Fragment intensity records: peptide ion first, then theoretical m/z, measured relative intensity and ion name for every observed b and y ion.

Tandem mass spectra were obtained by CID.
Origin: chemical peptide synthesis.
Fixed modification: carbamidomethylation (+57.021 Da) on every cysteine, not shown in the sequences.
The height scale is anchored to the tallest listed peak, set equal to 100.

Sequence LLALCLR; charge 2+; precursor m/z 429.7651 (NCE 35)
175.119 3 y1
227.175 34 b2
288.203 2 y2
298.213 9 b3
316.681 3 y5²⁺
373.223 3 y6²⁺
411.297 7 b4
448.234 12 y3
561.318 14 y4
571.327 1 b5
632.355 100 y5
684.411 2 b6
745.439 4 y6

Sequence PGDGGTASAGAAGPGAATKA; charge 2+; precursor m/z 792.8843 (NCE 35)
270.108 13 b3
319.198 12 y3
327.130 9 b4
384.151 10 b5
390.235 18 y4
407.725 1 y10²⁺
436.235 2 y11²⁺
461.272 6 y5
485.199 7 b6
518.293 6 y6
550.788 2 y14²⁺
556.236 12 b7
615.346 44 y7
629.823 1 y16²⁺
643.268 10 b8
658.334 8 y17²⁺
672.367 94 y8
714.305 14 b9
715.847 12 y18²⁺
743.405 63 y9
744.358 36 y19²⁺
748.360 10 b19²⁺
771.327 13 b10
814.442 23 y10
842.364 17 b11
871.463 100 y11
913.401 35 b12
942.500 61 y12
970.422 16 b13
1029.532 93 y13
1067.475 2 b14
1100.569 49 y14
1124.497 6 b15
1195.534 19 b16
1201.617 12 y15
1258.639 10 y16
1266.571 21 b17
1315.660 37 y17
1367.619 23 b18
1430.687 3 y18
1487.708 2 y19

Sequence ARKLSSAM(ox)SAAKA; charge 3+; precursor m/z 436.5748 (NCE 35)
218.150 12 y2
228.146 6 b2
235.166 6 b4²⁺
289.187 16 y3
297.649 9 y6²⁺
333.168 6 y7²⁺
356.240 6 b3
357.716 37 b7²⁺
360.224 12 y4
376.684 6 y8²⁺
420.200 31 y9²⁺
431.234 3 b8²⁺
447.256 34 y5
469.325 16 b4
474.750 3 b9²⁺
476.742 3 y10²⁺
510.269 31 b10²⁺
540.790 9 y11²⁺
545.787 100 b11²⁺
556.357 9 b5
594.292 19 y6
609.835 34 b12²⁺
618.840 16 y12²⁺
665.329 6 y7
714.426 9 b7

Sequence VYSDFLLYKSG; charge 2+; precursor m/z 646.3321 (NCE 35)
291.166 16 y3
350.171 3 b3
414.237 1 y7²⁺
454.230 23 y4
465.198 8 b4
471.750 3 y8²⁺
515.266 8 y9²⁺
565.300 100 b9²⁺
567.314 20 y5
608.816 89 b10²⁺
612.266 17 b5
680.398 10 y6
725.350 47 b6
827.466 6 y7
838.435 26 b7
942.493 6 y8
1001.498 74 b8
1029.525 1 y9
1129.593 62 b9

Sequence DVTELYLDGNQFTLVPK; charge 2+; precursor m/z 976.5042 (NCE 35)
316.150 1 b3
343.234 19 y3
445.193 4 b4
456.318 4 y4
473.771 1 y8²⁺
502.282 2 y9²⁺
557.366 14 y5
558.277 18 b5
559.796 6 y10²⁺
616.338 3 y11²⁺
697.869 2 y12²⁺
704.434 15 y6
721.340 28 b6
754.411 2 y13²⁺
818.933 3 y14²⁺
832.493 6 y7
834.424 45 b7
869.457 5 y15²⁺
946.536 29 y8
949.451 7 b8
1003.557 8 y9
1006.473 9 b9
1118.584 100 y10
1120.516 16 b10
1231.668 57 y11
1248.574 8 b11
1394.731 24 y12
1395.643 34 b12
1496.690 4 b13
1507.816 4 y13
1609.774 20 b14
1708.843 66 b15